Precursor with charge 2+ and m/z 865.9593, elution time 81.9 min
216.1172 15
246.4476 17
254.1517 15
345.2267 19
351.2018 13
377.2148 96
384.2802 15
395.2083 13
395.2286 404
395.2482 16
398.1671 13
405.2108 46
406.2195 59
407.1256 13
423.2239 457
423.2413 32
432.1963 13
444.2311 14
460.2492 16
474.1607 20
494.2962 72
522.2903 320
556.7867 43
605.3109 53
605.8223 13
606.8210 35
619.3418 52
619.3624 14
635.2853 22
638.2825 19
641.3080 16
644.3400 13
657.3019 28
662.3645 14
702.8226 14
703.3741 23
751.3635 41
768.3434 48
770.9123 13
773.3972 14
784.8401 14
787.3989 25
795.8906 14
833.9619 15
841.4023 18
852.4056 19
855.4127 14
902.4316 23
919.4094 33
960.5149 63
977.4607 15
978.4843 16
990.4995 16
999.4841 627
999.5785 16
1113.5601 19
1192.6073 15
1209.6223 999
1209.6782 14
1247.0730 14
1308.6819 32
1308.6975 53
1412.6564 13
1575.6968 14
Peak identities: {"345.2267": "y3", "460.2492": "y4", "787.3989": "y7", "902.4316": "y8", "999.4841": "y9", "556.7867": "y10(2+)", "1209.6223": "y11", "605.3109": "y11(2+)", "1308.6975": "y12", "423.2239": "b4", "522.2903": "b5", "619.3418": "b6", "1192.6073": "y11-NH3", "405.2108": "b4-H2O", "395.2286": "a4", "494.2962": "a5"}
Match: (-17.03)-QPTIVPIPDNNVDIGR
Posterior probability: 99%
PTMs: cyclisation to pyroglutamate on the N-terminus
Chemical formula: C76H123N21O25
Error: +2.4 ppm
Cleavages seen: 8 of 15
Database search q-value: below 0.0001
Neutral mass: 1729.904 Da
Order not shown by the fragments: Q1-I4, N10-V12, I14-R16

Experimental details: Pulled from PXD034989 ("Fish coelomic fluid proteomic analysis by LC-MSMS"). Digest: trypsin. The instrument was timsTOF Pro.